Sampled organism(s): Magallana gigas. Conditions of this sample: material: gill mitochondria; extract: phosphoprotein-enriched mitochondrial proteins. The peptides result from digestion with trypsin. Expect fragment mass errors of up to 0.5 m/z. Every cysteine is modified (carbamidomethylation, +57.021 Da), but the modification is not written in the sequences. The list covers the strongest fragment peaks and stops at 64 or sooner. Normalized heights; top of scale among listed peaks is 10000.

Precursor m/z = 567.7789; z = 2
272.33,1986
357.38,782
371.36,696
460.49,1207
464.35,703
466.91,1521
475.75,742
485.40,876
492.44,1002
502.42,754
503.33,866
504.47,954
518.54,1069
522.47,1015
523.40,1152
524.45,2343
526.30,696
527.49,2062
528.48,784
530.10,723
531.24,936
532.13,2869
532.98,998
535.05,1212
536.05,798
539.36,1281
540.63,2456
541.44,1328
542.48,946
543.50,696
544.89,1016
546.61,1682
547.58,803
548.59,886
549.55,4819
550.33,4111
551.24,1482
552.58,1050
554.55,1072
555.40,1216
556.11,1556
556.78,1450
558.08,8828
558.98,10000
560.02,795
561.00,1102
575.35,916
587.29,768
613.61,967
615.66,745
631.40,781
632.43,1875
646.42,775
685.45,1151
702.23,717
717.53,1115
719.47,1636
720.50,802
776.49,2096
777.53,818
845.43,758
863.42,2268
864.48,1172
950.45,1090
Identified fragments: 371.36 (y(3) +VPR) | 575.35 (y(5) +GF) | 632.43 (y(6) +G) | 719.47 (y(7) +S) | 776.49 (y(8) +G) | 950.45 (y(10) +SS) | 475.75 (y(10)^2) | 524.45 (y(11)^2 +P) | 503.33 (b(6)) | 272.33 (y(2) or b(3)) | 863.42 (b(10) or y(9)) | 558.98 (prec-18^2) | 720.50 (y(7) M+1) | 777.53 (y(8) M+1)
Ranked matches:
#1 SPSSGSGGFVPR: 99%
Mass error: -2.9 ppm
Backbone bonds with an ion: 7 of 11
Neutral mass: 1133.543 Da
Order taken from the database: G8-F9, V10-R12